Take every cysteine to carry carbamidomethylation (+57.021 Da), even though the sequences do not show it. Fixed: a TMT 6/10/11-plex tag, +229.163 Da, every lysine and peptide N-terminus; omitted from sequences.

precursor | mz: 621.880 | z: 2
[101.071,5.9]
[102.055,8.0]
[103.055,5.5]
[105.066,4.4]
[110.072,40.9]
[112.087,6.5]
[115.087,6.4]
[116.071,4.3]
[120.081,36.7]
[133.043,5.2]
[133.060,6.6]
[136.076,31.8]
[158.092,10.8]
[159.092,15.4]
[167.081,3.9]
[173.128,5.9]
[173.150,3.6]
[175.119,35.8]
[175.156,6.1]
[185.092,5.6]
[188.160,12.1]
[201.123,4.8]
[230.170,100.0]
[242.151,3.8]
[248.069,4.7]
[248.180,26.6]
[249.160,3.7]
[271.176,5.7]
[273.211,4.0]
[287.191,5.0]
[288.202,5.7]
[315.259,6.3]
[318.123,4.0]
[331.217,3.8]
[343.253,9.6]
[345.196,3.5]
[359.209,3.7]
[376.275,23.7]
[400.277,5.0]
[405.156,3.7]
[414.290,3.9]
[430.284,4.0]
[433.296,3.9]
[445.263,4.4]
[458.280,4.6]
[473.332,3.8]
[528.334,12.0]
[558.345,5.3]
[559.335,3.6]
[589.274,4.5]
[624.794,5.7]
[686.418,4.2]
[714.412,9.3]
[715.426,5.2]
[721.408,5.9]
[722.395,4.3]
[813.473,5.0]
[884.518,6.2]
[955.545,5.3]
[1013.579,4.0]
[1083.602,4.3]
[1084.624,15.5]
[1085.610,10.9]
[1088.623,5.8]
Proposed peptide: GLQWVAAIR, 0.99
Mods: only the fixed ones | Formula: C55[13C]4H96N15[15N]O13 | Monoisotopic mass: 1241.7447 Da | Share of listed intensity explained: 39% | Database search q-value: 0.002 | Protein match: Ig-like domain-containing protein (A0A8C0P1F5) | Residues: 63-71 | Neutral mass: 1241.745 Da | Residues whose order the peaks leave open: none
Peak annotations:
[101.071,5.9] Q immonium
[102.055,8.0] unknown
[103.055,5.5] unknown
[105.066,4.4] unknown
[110.072,40.9] unknown
[112.087,6.5] R-NH3 immonium
[115.087,6.4] unknown
[116.071,4.3] unknown
[120.081,36.7] unknown
[133.043,5.2] unknown
[133.060,6.6] unknown
[136.076,31.8] unknown
[158.092,10.8] y(1)-NH3
[159.092,15.4] W immonium
[167.081,3.9] unknown
[173.128,5.9] unknown
[173.150,3.6] unknown
[175.119,35.8] y(1)
[175.156,6.1] unknown
[185.092,5.6] unknown
[188.160,12.1] unknown
[201.123,4.8] unknown
[230.170,100.0] whole tag
[242.151,3.8] int VAA
[248.069,4.7] unknown
[248.180,26.6] unknown
[249.160,3.7] unknown
[271.176,5.7] y(2)-NH3
[273.211,4.0] unknown
[287.191,5.0] b(1)
[288.202,5.7] y(2)
[315.259,6.3] unknown
[318.123,4.0] unknown
[331.217,3.8] unknown
[343.253,9.6] unknown
[345.196,3.5] unknown
[359.209,3.7] unknown
[376.275,23.7] unknown
[400.277,5.0] b(2)
[405.156,3.7] unknown
[414.290,3.9] unknown
[430.284,4.0] unknown
[433.296,3.9] unknown
[445.263,4.4] unknown
[458.280,4.6] unknown
[473.332,3.8] unknown
[528.334,12.0] b(3)
[558.345,5.3] unknown
[559.335,3.6] unknown
[589.274,4.5] unknown
[624.794,5.7] unknown
[686.418,4.2] a(4)
[714.412,9.3] b(4)
[715.426,5.2] y(6)
[721.408,5.9] unknown
[722.395,4.3] unknown
[813.473,5.0] b(5)
[884.518,6.2] b(6)
[955.545,5.3] b(7)
[1013.579,4.0] unknown
[1083.602,4.3] unknown
[1084.624,15.5] unknown
[1085.610,10.9] unknown
[1088.623,5.8] unknown

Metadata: Sample organism: Canis lupus familiaris. Sample conditions: material: blood plasma. The sample was digested using trypsin. Tandem mass spectra were obtained on Q Exactive Plus.